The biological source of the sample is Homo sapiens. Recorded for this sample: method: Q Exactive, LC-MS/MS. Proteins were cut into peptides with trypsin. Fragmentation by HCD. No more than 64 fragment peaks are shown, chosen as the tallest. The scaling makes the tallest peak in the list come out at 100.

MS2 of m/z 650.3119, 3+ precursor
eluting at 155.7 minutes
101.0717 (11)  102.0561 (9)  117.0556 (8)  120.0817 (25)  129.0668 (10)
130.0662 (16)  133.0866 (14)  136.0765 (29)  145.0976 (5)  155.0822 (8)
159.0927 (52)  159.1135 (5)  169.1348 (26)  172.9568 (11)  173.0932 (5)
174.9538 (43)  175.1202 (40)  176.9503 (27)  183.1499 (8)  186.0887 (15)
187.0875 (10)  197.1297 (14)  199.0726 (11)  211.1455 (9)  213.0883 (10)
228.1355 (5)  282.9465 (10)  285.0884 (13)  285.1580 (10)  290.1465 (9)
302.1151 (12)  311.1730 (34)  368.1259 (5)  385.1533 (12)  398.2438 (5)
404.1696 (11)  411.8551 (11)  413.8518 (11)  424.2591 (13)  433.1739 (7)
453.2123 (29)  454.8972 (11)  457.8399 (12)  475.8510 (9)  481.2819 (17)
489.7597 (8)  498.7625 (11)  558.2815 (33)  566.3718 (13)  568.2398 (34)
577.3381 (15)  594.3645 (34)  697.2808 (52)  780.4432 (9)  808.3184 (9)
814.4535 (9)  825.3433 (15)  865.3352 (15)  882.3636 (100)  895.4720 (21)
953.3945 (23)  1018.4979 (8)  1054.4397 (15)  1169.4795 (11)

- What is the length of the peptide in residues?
  17 residues.

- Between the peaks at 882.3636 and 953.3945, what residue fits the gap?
  The gap comes to 71.0309. The residue that fits is alanine (A), residue mass 71.0371.

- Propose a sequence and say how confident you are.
  PVNLGLWDTAGQEDYDR
ID confidence: 0.99

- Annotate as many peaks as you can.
  101.07 [Imm-Q], 102.06 [Imm-E], 129.07 [int. AG], 136.08 [Imm-Y], 145.10 [int. TA-CO], 155.08 [int. TA-H2O], 159.09 [Imm-W], 169.13 [a2], 173.09 [int. TA], 175.12 [y1], 186.09 [int. GQ], 197.13 [b2], 228.14 [int. NL], 285.16 [int. NLG], 290.15 [y2], 302.12 [int. WD], 311.17 [b3], 398.24 [int. NLGL], 404.17 [y6-H2O^2+], 424.26 [b4], 433.17 [y7-NH3^2+], 453.21 [y3], 481.28 [b5], 566.37 [a6], 568.24 [y4], 577.34 [b6-NH3], 594.36 [b6], 697.28 [y5], 780.44 [b7], 808.32 [y6-NH3], 825.34 [y6], 865.34 [y7-NH3], 882.36 [y7], 895.47 [b8], 953.39 [y8], 1169.48 [y10]

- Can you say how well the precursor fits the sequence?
  The calculated value is m/z 650.3060, and the resulting error is +9.0 ppm.

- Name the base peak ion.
  The signal at m/z 882.3636 corresponds to y7, namely the last 7 residues (GQEDYDR), charge 1+.

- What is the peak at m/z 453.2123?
  That's y3 at m/z 453.2123, in other words the last 3 residues (YDR), charge 1+.

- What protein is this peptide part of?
  Ras-related C3 botulinum toxin substrate 1 (RAC1, P63000), residues 50 to 66; number of other genes with the same peptide: 2.